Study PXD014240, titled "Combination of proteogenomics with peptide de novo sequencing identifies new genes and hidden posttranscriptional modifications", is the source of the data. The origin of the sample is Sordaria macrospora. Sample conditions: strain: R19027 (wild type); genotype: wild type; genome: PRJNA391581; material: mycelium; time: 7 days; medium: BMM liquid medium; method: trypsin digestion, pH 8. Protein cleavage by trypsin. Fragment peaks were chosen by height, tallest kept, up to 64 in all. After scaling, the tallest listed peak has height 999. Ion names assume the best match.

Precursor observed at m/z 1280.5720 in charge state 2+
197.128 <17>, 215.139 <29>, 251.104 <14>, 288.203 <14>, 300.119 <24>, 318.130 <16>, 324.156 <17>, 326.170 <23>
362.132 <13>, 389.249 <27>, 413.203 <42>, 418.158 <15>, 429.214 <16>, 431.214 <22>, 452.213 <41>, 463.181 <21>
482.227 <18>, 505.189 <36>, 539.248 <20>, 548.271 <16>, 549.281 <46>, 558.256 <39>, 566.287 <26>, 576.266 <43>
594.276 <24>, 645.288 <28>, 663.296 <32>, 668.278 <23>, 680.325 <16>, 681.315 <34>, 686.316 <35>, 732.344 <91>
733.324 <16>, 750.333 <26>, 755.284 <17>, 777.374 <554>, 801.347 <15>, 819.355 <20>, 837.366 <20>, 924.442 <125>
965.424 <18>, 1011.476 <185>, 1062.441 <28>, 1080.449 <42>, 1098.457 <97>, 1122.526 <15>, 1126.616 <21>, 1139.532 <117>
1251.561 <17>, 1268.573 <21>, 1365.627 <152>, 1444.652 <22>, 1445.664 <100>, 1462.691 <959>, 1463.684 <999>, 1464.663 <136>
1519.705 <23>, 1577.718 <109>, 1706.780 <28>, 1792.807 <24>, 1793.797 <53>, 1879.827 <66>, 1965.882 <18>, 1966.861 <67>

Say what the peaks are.
1463.684 (y12 13C); 1462.691 (y12); 777.374 (y6); 1011.476 (y8); 1365.627 (y11); 924.442 (y7); 1139.532 (y9); 1577.718 (y13); 1445.664 (y12-NH3); 1098.457 (b10); 1966.861 (y17); 1879.827 (y16); 549.281 (y4); 576.266 (b5-H2O); 1080.449 (b10-H2O); 413.203 (b4-H2O); 452.213 (internal PPEQ); 686.316 (internal PPEQSF); 681.315 (b6); 663.296 (b6-H2O); 215.139 (b2); 389.249 (y3); 750.333 (b7-H2O); 594.276 (b5); 300.119 (internal TES-H2O); 1792.807 (y15); 326.170 (b3-H2O); 431.214 (b4); 1268.573 (y10); 539.248 (internal PPEQS); 837.366 (b8-H2O); 965.424 (b9-H2O); 324.156 (internal PPE); 197.128 (b2-H2O); 680.325 (y5); 318.130 (internal TES); 418.158 (internal SSQD); 288.203 (y2); 251.104 (internal SY)

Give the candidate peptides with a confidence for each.
LTESYSSSQDPPEQSFPMC[+57.0215]TLR (almost certain)